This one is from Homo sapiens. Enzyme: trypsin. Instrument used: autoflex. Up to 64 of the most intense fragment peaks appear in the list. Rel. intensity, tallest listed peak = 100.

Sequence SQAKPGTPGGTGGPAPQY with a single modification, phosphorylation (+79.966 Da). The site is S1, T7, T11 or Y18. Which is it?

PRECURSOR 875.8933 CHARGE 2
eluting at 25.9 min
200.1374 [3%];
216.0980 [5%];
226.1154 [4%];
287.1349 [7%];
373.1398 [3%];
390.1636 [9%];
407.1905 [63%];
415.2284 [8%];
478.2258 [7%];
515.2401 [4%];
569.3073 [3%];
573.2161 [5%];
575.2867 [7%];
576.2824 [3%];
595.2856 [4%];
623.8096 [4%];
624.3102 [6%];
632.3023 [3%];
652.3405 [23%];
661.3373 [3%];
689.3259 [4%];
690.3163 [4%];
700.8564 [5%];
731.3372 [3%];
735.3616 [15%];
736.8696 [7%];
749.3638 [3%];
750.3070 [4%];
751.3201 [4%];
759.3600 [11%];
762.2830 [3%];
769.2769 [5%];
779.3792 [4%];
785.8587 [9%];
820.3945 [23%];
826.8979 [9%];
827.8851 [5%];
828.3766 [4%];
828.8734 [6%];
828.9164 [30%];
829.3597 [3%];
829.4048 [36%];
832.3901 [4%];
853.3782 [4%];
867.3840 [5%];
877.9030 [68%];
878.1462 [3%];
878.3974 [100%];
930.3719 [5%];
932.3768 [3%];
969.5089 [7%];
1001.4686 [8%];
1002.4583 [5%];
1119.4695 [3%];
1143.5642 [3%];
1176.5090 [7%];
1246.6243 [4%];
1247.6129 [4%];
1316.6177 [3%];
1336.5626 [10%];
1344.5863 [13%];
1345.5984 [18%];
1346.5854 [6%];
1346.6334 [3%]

Localized to T7: SQAKPGT[Phospho]PGGTGGPAPQY. Judged by b7 at 750.3070 and y11 at 1001.4686, the fit is to T7 and not to T11. Looking at b3 at 287.1349, b4 at 415.2284 and y14 at 1336.5626, the match is with T7, not with S1. On the basis of y3 at 407.1905, y11 at 1001.4686 and b15 at 1344.5863, the site that fits is T7, not Y18.

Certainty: 99%
Peak assignments: 407.19 y3, 478.23 y4, 575.29 y5, 632.30 y6, 689.33 y7, 1001.47 y11, 1336.56 y14, 832.39 y17²⁺, 216.10 b2, 287.13 b3, 415.23 b4, 569.31 b6, 750.31 b7, 1119.47 b12, 1176.51 b13, 1344.59 b15, 390.16 y3-NH3, 652.34 b7-H3PO4, 829.36 b8-H2O, 1246.62 b15-H3PO4, 623.81 b15-H3PO4²⁺, 826.90 p-H3PO4²⁺, 867.38 p-NH3²⁺, 624.31 b15-H3PO4²⁺ M+1, 1345.60 b15 M+1